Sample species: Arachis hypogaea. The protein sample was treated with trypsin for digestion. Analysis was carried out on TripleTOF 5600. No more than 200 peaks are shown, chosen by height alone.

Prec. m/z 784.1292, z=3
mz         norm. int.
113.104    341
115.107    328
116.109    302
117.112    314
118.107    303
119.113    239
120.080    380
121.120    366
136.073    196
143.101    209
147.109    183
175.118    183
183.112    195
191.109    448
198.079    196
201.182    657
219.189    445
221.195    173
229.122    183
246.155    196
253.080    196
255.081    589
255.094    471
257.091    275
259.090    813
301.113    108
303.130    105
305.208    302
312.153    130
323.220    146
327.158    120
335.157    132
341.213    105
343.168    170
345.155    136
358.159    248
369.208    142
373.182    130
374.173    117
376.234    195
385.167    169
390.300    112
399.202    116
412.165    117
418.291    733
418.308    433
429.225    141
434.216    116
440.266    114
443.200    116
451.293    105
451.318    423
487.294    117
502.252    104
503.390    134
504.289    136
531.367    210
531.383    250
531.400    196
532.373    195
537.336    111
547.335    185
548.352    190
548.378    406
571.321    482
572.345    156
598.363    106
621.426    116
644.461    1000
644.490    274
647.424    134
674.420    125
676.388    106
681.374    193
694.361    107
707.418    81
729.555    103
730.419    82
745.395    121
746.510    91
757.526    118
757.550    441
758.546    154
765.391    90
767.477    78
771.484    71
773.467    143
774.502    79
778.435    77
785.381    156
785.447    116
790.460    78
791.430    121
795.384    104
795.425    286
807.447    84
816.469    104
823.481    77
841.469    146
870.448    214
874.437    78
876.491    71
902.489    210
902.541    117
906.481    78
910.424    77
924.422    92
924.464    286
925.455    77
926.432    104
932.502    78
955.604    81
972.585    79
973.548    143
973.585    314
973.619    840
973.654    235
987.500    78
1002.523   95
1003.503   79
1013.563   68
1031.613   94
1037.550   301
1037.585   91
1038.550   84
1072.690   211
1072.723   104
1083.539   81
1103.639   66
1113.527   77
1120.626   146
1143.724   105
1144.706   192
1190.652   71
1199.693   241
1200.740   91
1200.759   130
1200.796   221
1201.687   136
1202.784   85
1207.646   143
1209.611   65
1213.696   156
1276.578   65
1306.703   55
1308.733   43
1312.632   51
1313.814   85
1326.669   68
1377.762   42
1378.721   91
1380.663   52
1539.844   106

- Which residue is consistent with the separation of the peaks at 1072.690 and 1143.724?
  The interval measures 71.034 and matches alanine (A), residue mass 71.037.

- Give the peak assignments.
  b3	644.461
b6	973.619
b1	418.291
b4	757.550
reporter ion	121.120
reporter ion	113.104
reporter ion	115.107
reporter ion	117.112
reporter ion	118.107
reporter ion	116.109
y6	1037.550
y4	795.425
y5	924.464
b2	531.383
reporter ion	119.113
b7	1072.690
y3	681.374
y8	1207.646
a2	503.390
b9	1200.759
a1	390.300
b8	1143.724
a4	729.555
b10	1313.814
y6 iso1	1038.550
b6-H2O	955.604
y10	1377.762

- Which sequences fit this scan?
  #1 (+304.21)-LILLTDVAGILENK(+304.21)DD (confident, 99%)

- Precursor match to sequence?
  The calculated m/z equals 784.1278; accordingly, the error equals +1.8 ppm.

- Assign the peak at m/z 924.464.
  The ion y5 gives the peak at m/z 924.464; it corresponds to the last 5 residues (ENKDD), charge 1+.